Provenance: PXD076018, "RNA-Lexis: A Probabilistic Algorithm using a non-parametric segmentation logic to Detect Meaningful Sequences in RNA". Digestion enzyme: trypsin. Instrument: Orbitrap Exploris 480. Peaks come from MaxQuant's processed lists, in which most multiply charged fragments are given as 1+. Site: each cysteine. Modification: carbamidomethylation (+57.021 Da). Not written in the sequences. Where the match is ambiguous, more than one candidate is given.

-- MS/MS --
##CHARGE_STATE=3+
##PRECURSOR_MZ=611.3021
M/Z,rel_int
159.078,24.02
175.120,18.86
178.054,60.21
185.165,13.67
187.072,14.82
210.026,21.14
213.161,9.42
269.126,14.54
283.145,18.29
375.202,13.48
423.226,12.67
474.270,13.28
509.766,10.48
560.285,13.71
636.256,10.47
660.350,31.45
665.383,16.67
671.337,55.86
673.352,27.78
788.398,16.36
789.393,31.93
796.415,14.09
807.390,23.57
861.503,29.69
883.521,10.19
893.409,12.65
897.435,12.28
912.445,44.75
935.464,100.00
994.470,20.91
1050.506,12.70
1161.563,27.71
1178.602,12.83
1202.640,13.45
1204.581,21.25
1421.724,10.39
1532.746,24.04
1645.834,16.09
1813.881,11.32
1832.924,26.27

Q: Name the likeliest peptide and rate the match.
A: DAIKENPEFDLHFEK
Confidence in the match: 99%

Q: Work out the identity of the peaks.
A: 423.23 -> y3 | 560.29 -> y4 | 788.40 -> y6 | 935.46 -> y7 | 1161.56 -> y9 | 1532.75 -> y12 | 1645.83 -> y13 | 187.07 -> b2 | 671.34 -> b6 | 897.44 -> b8 | 159.08 -> a2

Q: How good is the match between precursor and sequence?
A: The mass error is +3.1 ppm, as the calculated m/z is 611.3002.